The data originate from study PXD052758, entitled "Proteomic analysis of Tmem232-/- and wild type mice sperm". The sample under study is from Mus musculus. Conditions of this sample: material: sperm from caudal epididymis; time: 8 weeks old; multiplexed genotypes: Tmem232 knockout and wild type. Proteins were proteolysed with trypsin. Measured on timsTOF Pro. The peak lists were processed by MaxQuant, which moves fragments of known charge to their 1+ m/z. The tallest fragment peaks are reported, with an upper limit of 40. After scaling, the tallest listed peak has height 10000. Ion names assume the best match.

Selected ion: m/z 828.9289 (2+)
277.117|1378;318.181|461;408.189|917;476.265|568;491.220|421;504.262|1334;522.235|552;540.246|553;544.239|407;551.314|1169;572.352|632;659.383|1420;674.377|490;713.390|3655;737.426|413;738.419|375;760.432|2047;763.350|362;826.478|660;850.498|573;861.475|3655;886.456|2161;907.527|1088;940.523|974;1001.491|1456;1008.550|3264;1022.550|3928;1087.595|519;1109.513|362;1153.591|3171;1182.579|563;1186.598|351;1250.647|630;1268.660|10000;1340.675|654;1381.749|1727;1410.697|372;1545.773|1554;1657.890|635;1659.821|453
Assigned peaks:
y9 1022.550
y10 1153.591
b4 504.262
y4 551.314
y8 907.527
y7 850.498
a4 476.265
b3 318.181
y6 737.426
y12 1410.697
Interpretation: FVAWMN[+0.9840]GLSVYQIK
Probability: 99%
Mods: deamidation on N6
Formula: C79H117N17O20S
Calculated mass: 1655.8382 Da
Explained intensity: 23%
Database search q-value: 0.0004
Protein's organism: Mus musculus
Precursor neutral mass: 1655.843 Da
Stretches of unproven order: F1-V2, S9-V10, Y11-K14